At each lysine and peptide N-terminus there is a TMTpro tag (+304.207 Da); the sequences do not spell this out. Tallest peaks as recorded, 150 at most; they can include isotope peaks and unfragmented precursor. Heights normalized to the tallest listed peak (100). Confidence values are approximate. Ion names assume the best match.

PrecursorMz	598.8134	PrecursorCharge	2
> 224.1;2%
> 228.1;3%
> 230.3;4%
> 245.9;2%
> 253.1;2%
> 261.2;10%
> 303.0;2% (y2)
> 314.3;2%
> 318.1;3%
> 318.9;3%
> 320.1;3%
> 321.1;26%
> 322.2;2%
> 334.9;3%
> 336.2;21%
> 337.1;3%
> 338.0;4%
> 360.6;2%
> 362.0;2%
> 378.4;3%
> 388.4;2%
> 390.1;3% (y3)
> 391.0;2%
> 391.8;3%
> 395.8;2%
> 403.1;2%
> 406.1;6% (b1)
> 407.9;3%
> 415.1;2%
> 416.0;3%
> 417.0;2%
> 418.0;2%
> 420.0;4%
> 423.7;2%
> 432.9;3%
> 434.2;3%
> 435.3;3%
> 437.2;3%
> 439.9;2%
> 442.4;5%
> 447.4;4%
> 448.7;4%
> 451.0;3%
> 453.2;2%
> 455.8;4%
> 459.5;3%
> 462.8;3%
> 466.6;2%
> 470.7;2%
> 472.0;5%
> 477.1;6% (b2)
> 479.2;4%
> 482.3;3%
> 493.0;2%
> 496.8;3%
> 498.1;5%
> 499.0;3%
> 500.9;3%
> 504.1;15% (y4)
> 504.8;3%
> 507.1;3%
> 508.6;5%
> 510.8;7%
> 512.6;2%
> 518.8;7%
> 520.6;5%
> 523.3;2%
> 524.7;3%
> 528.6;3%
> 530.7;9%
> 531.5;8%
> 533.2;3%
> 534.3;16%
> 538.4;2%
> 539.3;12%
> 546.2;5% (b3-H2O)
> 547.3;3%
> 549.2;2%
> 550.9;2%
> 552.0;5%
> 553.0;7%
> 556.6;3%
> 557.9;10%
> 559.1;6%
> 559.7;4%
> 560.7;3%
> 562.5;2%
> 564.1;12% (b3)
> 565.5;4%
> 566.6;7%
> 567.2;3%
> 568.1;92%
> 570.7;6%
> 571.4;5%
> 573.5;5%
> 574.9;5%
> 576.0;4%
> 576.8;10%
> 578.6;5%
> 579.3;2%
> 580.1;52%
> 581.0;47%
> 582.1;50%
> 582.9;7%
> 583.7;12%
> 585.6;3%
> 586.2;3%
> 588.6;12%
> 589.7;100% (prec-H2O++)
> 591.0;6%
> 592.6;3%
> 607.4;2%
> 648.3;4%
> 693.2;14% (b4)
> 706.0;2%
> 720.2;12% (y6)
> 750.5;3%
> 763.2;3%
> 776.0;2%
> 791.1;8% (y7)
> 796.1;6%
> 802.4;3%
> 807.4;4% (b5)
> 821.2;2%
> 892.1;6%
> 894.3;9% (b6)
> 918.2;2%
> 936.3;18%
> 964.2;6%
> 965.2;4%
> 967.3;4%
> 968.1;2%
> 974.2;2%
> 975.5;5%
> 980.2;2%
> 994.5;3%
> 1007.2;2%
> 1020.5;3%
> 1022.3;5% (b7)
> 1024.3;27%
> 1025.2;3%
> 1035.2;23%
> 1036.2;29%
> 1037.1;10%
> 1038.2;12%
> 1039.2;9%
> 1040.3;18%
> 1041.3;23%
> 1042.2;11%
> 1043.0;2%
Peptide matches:
- TASENSQR, probability 98%
Theoretical neutral mass: 1195.6118 Da
Error: +0.4 ppm
Backbone bonds with an ion: 7 of 7
From protein: Inhibitor of nuclear factor kappa-B kinase-interacting protein (IKBIP, Q70UQ0)
Position in protein: 231-238
Protein's organism: Homo sapiens

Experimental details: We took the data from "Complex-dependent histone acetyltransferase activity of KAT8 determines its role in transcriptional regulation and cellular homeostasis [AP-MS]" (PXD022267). The sample is from Homo sapiens. Recorded for this sample: strain: THP-1; material: cells, anti-FLAG immunoprecipitate; treatment: anti-FLAG pull-down; mixed bait: parental, FLAG-KANSL2, FLAG-KANSL3, FLAG-KAT8. Enzyme: trypsin. The mass spectrometer used was Orbitrap Fusion Lumos, with CID as the fragmentation method. MS2 resolution: low (0.5 m/z tolerance).